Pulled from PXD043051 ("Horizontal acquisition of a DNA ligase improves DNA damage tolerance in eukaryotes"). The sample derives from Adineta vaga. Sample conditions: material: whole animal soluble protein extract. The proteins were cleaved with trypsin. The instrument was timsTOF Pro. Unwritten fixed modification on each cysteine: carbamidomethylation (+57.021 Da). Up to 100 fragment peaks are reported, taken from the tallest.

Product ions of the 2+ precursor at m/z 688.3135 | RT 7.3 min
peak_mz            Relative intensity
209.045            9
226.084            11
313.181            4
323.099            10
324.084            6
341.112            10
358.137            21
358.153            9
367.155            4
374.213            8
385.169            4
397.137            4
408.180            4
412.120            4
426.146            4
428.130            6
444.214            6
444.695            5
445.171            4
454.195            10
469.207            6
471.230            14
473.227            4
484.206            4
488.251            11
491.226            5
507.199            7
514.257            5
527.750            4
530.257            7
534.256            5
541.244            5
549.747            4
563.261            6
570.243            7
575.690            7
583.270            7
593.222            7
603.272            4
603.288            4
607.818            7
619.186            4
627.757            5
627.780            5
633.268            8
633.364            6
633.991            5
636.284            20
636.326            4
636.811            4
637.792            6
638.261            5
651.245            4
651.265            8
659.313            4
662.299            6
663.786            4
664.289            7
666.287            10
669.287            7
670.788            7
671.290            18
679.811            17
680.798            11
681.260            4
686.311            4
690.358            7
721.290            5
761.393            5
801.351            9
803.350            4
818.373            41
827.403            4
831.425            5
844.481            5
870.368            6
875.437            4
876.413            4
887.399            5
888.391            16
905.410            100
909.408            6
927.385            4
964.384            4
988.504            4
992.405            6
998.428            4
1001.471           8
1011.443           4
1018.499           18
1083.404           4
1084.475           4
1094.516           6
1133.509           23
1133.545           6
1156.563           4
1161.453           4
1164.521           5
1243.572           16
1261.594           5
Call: NQDLSQSDNQAR
Estimated confidence: confident, 99%
Monoisotopic mass: 1374.6124 Da; Bonds covered: 9 of 11; Measured neutral mass: 1374.612 Da; Stretches of unproven order: Q10-R12
What each peak is: b2-NH3 = 226.084, b3-NH3 = 341.112, b3 = 358.137, y3 = 374.213, y8-NH3++ = 444.695, int(QSDN) = 445.171, b4-NH3 = 454.195, y4-NH3 = 471.230, y4 = 488.251, y5 = 603.288, b6-NH3 = 669.287, p-NH3++ = 679.811, b6 = 686.311, y7-NH3 = 801.351, y7 = 818.373, b8-H2O = 870.368, y8-H2O = 887.399, y8-NH3 = 888.391, y8 = 905.410, y9-NH3 = 1001.471, y9 = 1018.499, y10 = 1133.509, y11-H2O = 1243.572, y11 = 1261.594